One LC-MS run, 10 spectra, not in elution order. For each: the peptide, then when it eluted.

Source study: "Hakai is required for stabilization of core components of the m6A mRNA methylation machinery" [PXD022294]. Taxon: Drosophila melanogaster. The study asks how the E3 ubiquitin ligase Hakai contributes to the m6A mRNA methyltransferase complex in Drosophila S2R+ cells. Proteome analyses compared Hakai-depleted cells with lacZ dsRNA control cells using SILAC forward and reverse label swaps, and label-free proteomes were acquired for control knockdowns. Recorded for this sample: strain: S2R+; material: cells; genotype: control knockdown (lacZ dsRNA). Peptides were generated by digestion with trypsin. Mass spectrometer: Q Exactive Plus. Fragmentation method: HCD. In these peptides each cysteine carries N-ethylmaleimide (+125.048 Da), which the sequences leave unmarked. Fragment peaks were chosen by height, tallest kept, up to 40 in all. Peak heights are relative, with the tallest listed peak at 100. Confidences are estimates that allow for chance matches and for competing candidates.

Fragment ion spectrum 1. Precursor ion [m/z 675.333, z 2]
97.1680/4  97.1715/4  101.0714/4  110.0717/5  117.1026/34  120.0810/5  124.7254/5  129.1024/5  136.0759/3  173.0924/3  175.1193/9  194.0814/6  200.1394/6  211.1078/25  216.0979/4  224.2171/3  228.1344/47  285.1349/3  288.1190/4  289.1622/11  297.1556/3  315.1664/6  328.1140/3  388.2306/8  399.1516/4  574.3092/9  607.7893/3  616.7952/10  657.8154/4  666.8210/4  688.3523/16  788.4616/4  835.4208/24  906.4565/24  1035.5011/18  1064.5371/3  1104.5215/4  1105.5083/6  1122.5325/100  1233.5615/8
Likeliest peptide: VQSEAFNWVNR (99%)
Peak labels: Imm-Q at 101.0714, Imm-F at 120.0810, y1 at 175.1193, a2 at 200.1394, b2-NH3 at 211.1078, int QS at 216.0979, b2 at 228.1344, int SEA at 288.1190, y2 at 289.1622, b3-H2O at 297.1556, b3 at 315.1664, y3 at 388.2306, y4 at 574.3092, y10-H2O^2 at 616.7952, p-NH3^2 at 666.8210, y5 at 688.3523, y6 at 835.4208, y7 at 906.4565, y8 at 1035.5011, y9-H2O at 1104.5215, y9-NH3 at 1105.5083, y9 at 1122.5325, y10-NH3 at 1233.5615
RT: 120.5 min

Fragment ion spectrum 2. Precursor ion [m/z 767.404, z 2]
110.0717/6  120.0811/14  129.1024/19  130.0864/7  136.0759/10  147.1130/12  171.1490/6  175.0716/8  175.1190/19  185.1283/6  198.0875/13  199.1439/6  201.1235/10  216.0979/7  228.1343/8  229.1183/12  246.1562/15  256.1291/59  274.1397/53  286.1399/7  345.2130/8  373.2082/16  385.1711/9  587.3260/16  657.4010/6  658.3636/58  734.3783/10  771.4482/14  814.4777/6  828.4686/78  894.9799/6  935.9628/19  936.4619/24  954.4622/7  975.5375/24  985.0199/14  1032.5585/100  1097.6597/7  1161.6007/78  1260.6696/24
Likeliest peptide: SSVVEGFGIANNLAR (99%)
Peak labels: Imm-F at 120.0811, int VV-CO at 171.1490, b2 at 175.0716, y1 at 175.1190, int IA at 185.1283, int VV at 199.1439, int VE-CO at 201.1235, int NL at 228.1343, int VE at 229.1183, y2 at 246.1562, b3-H2O at 256.1291, b3 at 274.1397, int VEG at 286.1399, a4 at 345.2130, b4 at 373.2082, y5 at 587.3260, y6 at 658.3636, y7 at 771.4482, y8 at 828.4686, y9 at 975.5375, y10 at 1032.5585, y11 at 1161.6007, y12 at 1260.6696
RT: 152.4 min

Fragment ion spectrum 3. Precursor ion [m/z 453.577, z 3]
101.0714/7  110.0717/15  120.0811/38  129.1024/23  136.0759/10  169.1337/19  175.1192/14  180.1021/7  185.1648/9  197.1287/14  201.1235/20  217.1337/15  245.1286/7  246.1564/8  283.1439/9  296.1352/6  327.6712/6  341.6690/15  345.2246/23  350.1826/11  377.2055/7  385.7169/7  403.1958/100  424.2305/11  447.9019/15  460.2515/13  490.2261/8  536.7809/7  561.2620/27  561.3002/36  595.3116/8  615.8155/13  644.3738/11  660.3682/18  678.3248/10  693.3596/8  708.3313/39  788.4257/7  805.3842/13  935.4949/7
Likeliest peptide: KTGHFQVTDLGR (99%)
Peak labels: Imm-Q at 101.0714, Imm-H at 110.0717, Imm-F at 120.0811, y1 at 175.1192, int TGH at 296.1352, b6-NH3^2 at 341.6690, y3 at 345.2246, b6^2 at 350.1826, b4 at 424.2305, p-NH3^3 at 447.9019, y4 at 460.2515, y9^2 at 536.7809, y5 at 561.3002, y11^2 at 615.8155, y6 at 660.3682, y7 at 788.4257, y8 at 935.4949
Likely interfering peptide: VPFADEAR (2+, m/z 452.73): b2 at 197.1287, y2 at 246.1564, y4 at 490.2261, y5 at 561.2620, y6 at 708.3313, y7 at 805.3842
RT: 69.9 min

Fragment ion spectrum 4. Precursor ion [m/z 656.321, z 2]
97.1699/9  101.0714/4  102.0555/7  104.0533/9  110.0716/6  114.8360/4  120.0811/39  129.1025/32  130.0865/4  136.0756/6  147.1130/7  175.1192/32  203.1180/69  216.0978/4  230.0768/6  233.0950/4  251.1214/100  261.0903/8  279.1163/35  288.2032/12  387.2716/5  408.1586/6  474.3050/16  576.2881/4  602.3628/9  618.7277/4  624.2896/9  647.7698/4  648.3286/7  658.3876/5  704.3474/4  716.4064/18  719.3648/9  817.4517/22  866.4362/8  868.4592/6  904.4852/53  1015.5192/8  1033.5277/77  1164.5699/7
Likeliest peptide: FMESTNQSVIR (99%)
Peak labels: Imm-Q at 101.0714, Imm-E at 102.0555, Imm-M at 104.0533, Imm-F at 120.0811, y1 at 175.1192, int TN at 216.0978, int ME-CO at 233.0950, a2 at 251.1214, int ME at 261.0903, b2 at 279.1163, y2 at 288.2032, y3 at 387.2716, b3 at 408.1586, y4 at 474.3050, y5 at 602.3628, y6 at 716.4064, y7 at 817.4517, y8 at 904.4852, y9-H2O at 1015.5192, y9 at 1033.5277, y10 at 1164.5699
RT: 87.7 min

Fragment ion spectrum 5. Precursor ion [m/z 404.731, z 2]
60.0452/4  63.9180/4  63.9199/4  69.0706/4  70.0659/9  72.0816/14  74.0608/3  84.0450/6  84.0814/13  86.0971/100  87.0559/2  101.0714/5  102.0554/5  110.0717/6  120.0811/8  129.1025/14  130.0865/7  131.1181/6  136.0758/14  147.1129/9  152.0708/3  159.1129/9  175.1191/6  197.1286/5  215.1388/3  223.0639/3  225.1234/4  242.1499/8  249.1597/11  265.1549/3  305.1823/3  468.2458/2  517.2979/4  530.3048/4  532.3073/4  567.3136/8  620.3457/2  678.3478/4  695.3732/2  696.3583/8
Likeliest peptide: LQVYSAK (99%)
Peak labels: Imm-S at 60.0452, Imm-V at 72.0816, Imm-Q-NH3 at 84.0450, Imm-K-NH3 at 84.0814, Imm-L/I at 86.0971, Imm-Q at 101.0714, y1-H2O at 129.1025, y1-NH3 at 130.0865, Imm-Y at 136.0758, y1 at 147.1129, b2-NH3 at 225.1234, b2 at 242.1499, y3 at 305.1823, y4 at 468.2458, y5 at 567.3136, y6-NH3 at 678.3478, y6 at 695.3732
RT: 50.7 min

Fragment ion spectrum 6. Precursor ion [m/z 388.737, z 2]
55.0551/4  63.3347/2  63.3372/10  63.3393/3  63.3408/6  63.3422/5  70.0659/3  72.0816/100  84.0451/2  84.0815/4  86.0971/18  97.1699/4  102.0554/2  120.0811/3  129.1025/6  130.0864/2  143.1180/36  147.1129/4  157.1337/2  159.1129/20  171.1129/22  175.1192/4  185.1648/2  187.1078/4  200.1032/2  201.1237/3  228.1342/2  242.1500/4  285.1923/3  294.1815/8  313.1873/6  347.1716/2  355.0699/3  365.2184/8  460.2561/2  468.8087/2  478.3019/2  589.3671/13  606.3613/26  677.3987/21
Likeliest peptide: VAGAIAFK (99%)
Peak labels: Imm-V at 72.0816, Imm-K-NH3 at 84.0815, Imm-L/I at 86.0971, Imm-F at 120.0811, y1-H2O at 129.1025, y1-NH3 at 130.0864, a2 at 143.1180, y1 at 147.1129, b2 at 171.1129, int AGA at 200.1032, b3 at 228.1342, int GAI at 242.1500, y2 at 294.1815, int AGAI at 313.1873, y3 at 365.2184, y4 at 478.3019, y6 at 606.3613, y7 at 677.3987
RT: 78.1 min

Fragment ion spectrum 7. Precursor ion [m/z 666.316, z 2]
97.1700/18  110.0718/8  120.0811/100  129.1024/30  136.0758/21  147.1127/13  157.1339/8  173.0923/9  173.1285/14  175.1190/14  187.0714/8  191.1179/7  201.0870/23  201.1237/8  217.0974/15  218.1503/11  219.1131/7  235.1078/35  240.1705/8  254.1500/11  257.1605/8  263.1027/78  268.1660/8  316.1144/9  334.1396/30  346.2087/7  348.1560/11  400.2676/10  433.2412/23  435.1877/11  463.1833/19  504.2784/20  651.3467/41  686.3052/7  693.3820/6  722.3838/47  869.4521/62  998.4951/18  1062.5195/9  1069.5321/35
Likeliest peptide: FDAEFAFASQAK (99%)
Peak labels: Imm-F at 120.0811, y1-H2O at 129.1024, y1 at 147.1127, int AE-CO at 173.0923, int DA at 187.0714, int FA-CO at 191.1179, int AE at 201.0870, y2-NH3 at 201.1237, y2 at 218.1503, int FA at 219.1131, a2 at 235.1078, b2 at 263.1027, int DAE at 316.1144, b3 at 334.1396, y3 at 346.2087, int AEF at 348.1560, y4 at 433.2412, a4 at 435.1877, b4 at 463.1833, y5 at 504.2784, y6 at 651.3467, y7 at 722.3838, y8 at 869.4521, y9 at 998.4951, y10 at 1069.5321
RT: 139.2 min

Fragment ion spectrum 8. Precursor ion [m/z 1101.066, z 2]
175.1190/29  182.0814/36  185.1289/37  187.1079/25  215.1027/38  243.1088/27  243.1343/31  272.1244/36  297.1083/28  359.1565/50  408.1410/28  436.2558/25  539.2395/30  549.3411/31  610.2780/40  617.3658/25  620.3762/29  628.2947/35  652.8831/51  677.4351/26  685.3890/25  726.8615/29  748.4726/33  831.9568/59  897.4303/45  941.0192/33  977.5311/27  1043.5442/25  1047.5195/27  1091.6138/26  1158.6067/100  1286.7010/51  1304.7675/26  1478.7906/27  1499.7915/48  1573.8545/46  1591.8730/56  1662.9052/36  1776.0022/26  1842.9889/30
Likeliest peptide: DVGSPTASSIKPPQIIAIEDY (99%)
Peak labels: y1 at 182.0814, int IA at 185.1289, a2 at 187.1079, b2 at 215.1027, int IE at 243.1343, b3 at 272.1244, y2 at 297.1083, b4 at 359.1565, y3-H2O at 408.1410, int PPQI at 436.2558, y4 at 539.2395, int PPQII at 549.3411, y5 at 610.2780, int PPQIIA at 620.3762, b7 at 628.2947, b17^2 at 831.9568, b10-H2O at 897.4303, b11 at 1043.5442, y10 at 1158.6067, y11 at 1286.7010, b15 at 1478.7906, y14 at 1573.8545, b16 at 1591.8730, b17 at 1662.9052, b18 at 1776.0022, y17 at 1842.9889
RT: 194.5 min

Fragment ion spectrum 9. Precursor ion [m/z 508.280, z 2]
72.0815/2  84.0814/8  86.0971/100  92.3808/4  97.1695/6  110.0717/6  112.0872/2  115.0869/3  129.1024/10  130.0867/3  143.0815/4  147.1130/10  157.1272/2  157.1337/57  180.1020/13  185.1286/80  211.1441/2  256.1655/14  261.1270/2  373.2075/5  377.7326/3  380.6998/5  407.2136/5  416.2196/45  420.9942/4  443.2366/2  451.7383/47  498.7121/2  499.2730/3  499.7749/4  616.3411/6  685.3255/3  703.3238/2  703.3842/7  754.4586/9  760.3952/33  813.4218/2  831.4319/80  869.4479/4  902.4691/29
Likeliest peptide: IAAGSSRPEK (99%)
Peak labels: Imm-K-NH3 at 84.0814, Imm-L/I at 86.0971, Imm-R-NH3 at 112.0872, int AA-CO at 115.0869, y1-H2O at 129.1024, y1-NH3 at 130.0867, int AA at 143.0815, y1 at 147.1130, a2 at 157.1337, b2 at 185.1286, b3 at 256.1655, y3 at 373.2075, y7^2 at 380.6998, y8-H2O^2 at 407.2136, y8^2 at 416.2196, y9^2 at 451.7383, p-H2O^2 at 499.2730, p-H2O^2 iso1 at 499.7749, y5 at 616.3411, y7 at 760.3952, y8-H2O at 813.4218, y8 at 831.4319, b9 at 869.4479, y9 at 902.4691
RT: 13.6 min

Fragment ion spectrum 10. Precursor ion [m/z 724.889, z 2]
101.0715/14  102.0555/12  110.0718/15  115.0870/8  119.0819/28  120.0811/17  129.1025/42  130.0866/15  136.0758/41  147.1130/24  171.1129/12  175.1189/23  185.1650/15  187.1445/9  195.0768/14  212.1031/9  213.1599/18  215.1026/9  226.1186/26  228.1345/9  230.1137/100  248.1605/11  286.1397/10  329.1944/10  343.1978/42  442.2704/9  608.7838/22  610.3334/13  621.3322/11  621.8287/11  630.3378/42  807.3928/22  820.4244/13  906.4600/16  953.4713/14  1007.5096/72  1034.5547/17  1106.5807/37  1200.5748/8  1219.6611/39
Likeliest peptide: TQLVTVCHLGPR (99%)
Peak labels: Imm-Q at 101.0715, Imm-H at 110.0718, int LG at 171.1129, y1 at 175.1189, int LV-CO at 185.1650, b2-H2O at 212.1031, int LV at 213.1599, b2 at 230.1137, y3 at 329.1944, b3 at 343.1978, b4 at 442.2704, y10^2 at 610.3334, y6 at 807.3928, y7 at 906.4600, b8 at 1007.5096, y9 at 1106.5807, y10 at 1219.6611
RT: 125.1 min